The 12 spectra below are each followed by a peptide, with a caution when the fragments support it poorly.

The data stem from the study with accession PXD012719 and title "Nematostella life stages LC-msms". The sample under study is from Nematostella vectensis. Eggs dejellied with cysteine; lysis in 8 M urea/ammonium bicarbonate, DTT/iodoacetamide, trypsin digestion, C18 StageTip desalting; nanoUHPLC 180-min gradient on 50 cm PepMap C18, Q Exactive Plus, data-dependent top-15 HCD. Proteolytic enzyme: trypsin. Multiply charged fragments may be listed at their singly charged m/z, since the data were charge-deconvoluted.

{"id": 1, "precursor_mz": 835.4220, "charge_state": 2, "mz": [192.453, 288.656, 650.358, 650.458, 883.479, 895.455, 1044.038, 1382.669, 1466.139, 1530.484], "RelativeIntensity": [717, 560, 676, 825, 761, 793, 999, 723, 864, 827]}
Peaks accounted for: nothing assigned
Best candidate: none found

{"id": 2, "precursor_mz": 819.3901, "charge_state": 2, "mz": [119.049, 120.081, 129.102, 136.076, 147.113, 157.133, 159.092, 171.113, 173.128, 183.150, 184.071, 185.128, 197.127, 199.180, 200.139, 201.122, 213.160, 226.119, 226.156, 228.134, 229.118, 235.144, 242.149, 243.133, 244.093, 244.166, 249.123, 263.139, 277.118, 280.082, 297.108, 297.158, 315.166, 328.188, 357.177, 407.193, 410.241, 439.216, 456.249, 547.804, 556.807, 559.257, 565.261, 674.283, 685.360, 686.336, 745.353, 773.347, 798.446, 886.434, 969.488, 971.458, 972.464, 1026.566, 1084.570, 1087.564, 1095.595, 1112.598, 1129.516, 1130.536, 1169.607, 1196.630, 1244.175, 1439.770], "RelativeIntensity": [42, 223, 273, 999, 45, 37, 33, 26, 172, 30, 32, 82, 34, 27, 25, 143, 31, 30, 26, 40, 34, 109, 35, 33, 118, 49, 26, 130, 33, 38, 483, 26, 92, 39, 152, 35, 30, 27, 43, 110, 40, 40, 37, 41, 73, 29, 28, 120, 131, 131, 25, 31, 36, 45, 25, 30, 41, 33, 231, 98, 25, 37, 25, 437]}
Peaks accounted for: nothing assigned
Best candidate: unidentified

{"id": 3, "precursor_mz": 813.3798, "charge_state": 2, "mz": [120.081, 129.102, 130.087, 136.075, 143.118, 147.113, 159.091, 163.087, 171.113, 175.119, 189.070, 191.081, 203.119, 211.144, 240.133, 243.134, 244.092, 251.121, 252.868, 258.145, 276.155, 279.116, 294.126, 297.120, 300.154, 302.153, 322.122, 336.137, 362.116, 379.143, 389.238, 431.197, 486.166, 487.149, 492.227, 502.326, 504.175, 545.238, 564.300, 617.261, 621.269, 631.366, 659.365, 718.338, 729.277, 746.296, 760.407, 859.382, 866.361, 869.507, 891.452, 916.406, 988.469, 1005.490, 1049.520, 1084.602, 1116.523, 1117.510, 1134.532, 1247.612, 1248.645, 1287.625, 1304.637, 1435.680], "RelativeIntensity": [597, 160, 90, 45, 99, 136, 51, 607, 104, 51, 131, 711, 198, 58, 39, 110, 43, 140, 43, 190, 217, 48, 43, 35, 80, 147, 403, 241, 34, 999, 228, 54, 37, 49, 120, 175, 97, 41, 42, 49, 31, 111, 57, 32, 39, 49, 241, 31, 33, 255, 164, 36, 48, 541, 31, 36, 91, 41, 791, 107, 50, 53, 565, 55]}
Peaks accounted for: nothing assigned
Best candidate: no peptide assigned

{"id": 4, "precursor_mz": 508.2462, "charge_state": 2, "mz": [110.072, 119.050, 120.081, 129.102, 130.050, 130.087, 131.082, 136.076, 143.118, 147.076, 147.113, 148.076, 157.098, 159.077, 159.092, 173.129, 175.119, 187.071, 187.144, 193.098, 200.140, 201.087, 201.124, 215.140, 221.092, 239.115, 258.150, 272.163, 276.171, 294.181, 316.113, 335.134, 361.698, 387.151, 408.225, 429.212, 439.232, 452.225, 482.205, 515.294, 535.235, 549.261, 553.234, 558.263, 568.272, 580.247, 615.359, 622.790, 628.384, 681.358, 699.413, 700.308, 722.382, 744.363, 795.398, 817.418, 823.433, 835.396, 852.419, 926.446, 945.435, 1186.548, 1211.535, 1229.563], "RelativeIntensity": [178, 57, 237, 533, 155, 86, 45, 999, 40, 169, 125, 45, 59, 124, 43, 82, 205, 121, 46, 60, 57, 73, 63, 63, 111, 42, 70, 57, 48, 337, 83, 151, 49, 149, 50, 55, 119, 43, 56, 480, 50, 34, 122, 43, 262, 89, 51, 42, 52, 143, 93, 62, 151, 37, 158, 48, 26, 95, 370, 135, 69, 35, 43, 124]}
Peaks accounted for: nothing assigned
Best candidate: not identified

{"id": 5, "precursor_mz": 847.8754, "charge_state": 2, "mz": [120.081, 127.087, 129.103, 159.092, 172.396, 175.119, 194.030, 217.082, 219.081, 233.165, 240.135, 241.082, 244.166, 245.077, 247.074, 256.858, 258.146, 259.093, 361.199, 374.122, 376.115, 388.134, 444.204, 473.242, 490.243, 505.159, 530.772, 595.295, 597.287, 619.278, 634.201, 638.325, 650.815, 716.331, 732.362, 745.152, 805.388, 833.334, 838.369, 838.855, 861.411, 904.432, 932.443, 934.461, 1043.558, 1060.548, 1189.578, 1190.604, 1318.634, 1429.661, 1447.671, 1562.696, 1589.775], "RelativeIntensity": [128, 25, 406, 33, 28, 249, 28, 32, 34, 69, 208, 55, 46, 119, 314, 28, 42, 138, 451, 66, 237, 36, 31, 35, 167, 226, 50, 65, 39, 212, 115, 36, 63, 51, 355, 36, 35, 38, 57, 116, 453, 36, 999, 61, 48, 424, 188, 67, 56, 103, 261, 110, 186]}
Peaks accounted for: nothing assigned
Best candidate: unassigned

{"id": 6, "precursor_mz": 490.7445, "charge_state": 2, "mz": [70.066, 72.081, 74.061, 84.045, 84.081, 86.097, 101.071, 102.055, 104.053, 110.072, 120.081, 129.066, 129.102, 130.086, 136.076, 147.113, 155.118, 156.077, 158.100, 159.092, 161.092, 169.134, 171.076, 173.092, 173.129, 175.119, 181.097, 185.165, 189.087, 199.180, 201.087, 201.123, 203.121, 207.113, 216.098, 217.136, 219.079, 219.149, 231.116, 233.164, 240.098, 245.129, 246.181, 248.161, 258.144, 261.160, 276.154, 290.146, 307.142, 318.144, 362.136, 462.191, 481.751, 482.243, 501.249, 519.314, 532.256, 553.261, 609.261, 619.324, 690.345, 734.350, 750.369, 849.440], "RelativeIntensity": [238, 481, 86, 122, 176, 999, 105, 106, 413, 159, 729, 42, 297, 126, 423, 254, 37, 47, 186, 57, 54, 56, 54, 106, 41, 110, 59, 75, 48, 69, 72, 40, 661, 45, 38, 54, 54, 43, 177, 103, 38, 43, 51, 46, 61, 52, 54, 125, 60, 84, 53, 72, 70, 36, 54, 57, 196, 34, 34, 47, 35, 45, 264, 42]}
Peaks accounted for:
mz,ion
147.113,y1 +K
276.154,y2 +E
619.324,y5 +ETI
750.369,y6 +M
849.440,y7 +V
231.116,b2 +MV
129.102,y1-H2O
130.086,y1-NH3
258.144,y2-H2O
203.121,a2
362.136,internal-MET
72.081,imm. V
74.061,imm. T
84.045,imm. E-H2O
84.081,imm. K-NH3
86.097,imm. L/I
102.055,imm. E
104.053,imm. M
Best candidate: MVMETIEK (confidence 80%); alternatively none of these (confidence 20%)

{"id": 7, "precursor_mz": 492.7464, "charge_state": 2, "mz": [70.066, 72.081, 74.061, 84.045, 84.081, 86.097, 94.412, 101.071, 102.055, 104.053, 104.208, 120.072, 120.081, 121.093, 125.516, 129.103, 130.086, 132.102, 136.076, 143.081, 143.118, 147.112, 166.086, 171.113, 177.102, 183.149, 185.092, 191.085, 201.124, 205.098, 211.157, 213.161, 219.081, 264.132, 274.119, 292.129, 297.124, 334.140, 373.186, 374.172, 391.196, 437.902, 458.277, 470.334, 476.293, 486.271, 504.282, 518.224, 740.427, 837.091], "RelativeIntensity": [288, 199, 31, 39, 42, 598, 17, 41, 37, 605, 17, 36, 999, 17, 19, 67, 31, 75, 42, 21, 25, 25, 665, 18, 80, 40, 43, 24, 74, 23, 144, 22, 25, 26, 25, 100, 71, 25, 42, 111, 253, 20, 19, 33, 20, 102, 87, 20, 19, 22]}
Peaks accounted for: nothing assigned
Best candidate: unidentified

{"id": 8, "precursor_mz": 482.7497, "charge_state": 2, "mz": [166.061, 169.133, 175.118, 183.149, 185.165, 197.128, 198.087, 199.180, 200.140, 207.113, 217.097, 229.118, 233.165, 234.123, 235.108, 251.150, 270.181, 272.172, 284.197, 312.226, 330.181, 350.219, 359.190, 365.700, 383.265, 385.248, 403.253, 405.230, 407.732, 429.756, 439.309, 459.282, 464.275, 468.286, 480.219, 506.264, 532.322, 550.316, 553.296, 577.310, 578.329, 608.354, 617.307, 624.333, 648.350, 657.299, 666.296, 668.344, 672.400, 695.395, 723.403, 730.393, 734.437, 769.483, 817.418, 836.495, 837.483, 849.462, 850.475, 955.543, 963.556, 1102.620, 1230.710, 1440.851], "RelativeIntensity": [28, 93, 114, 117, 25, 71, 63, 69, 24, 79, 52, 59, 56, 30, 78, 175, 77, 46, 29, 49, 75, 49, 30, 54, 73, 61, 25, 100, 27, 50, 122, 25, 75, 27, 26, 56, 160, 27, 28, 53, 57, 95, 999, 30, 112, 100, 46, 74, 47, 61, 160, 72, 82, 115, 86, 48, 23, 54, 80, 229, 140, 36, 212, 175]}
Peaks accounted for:
mz,ion
175.118,y1 +R
405.230,y3 +MV
617.307,y5 +PD
730.393,y6 +I
365.700,y6^2
817.418,y7 +S
235.108,b2 +FS
217.097,b2-H2O
330.181,b3-H2O
207.113,a2
Best candidate: FSIPDMVR (confidence 85%); alternatively none of these (confidence 15%)
Protein match: Protein DPCD (NEMVEDRAFT_v1g107661, A7S7K7)

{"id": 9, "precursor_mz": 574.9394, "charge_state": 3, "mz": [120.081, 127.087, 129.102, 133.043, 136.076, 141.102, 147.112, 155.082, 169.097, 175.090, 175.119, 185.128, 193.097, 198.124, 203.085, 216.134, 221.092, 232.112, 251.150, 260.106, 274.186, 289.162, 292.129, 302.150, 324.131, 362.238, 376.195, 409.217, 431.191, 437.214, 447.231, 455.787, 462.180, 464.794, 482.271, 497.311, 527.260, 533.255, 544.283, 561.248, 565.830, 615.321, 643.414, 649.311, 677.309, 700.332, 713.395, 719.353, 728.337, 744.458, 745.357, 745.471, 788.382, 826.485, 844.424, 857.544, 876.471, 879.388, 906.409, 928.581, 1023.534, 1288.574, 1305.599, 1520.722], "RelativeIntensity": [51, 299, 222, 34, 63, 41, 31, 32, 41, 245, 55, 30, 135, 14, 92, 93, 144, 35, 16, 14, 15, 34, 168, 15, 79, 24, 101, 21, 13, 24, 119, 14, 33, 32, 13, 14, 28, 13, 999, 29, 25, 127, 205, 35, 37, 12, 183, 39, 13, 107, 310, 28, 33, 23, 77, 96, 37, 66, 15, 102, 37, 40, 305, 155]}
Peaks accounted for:
mz,ion
175.119,y1 +R
289.162,y3 +GG
376.195,y4 +S
447.231,y5 +A
745.357,y8 +NAP(ox)
844.424,y9 +V
1305.599,y13
1520.722,y15 +SK
203.085,b2 +AM
719.353,b7
879.388,b8 +C(cam)
728.337,y8-NH3
1288.574,y13-NH3
431.191,b8-H2O^2
175.090,a2
302.150,internal-PGF
462.180,internal-PGFC(cam)
561.248,internal-PGFC(cam)V
120.081,imm. F
133.043,imm. C(cam)
Best candidate: AMSKPGFC(cam)VNAP(ox)ASGGR (confidence 55%); alternatively AMSKP(ox)GFC(cam)VNAPASGGR (confidence 40%)
Protein match: Myotrophin (NEMVEDRAFT_v1g242297, A7S233)

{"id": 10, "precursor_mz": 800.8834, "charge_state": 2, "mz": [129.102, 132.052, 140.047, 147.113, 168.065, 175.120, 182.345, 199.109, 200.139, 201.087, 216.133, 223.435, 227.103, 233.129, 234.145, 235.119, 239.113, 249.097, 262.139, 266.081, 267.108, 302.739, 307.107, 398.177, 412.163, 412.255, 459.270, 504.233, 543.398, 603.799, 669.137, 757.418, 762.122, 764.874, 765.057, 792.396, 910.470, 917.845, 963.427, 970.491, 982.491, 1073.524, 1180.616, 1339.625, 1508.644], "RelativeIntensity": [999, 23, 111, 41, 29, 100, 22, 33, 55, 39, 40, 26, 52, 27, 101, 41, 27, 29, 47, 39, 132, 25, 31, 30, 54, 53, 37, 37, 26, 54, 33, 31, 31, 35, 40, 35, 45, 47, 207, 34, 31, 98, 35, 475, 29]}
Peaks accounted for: nothing assigned
Best candidate: none found

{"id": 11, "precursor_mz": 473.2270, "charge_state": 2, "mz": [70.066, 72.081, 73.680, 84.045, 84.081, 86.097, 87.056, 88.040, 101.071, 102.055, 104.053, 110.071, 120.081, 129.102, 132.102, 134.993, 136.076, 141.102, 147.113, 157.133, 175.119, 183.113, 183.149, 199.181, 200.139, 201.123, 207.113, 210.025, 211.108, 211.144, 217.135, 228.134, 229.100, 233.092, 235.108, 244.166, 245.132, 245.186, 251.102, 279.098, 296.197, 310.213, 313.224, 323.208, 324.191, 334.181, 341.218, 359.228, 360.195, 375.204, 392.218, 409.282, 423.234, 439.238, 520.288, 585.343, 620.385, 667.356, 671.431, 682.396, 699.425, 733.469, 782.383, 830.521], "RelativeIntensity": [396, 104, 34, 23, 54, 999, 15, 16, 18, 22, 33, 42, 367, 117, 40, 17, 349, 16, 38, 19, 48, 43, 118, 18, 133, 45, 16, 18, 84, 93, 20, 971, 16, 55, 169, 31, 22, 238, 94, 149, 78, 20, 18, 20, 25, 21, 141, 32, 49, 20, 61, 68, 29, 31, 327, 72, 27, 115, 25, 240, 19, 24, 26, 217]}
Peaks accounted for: nothing assigned
Best candidate: unknown

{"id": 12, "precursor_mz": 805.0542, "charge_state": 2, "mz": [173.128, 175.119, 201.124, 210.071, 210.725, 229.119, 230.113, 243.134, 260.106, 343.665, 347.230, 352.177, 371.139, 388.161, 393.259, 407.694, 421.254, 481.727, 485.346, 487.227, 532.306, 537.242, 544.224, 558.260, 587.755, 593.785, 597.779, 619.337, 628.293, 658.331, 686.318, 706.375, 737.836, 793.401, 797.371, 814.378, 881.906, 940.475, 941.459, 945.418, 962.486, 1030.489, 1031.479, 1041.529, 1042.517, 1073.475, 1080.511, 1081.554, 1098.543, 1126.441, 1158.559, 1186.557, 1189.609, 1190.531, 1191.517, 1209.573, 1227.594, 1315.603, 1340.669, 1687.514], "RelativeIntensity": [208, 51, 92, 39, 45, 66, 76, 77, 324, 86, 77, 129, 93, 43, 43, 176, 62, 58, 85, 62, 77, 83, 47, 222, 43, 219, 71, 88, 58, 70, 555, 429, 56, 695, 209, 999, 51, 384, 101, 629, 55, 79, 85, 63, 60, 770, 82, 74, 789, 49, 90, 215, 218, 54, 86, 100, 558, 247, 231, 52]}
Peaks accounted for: nothing assigned
Best candidate: no reliable match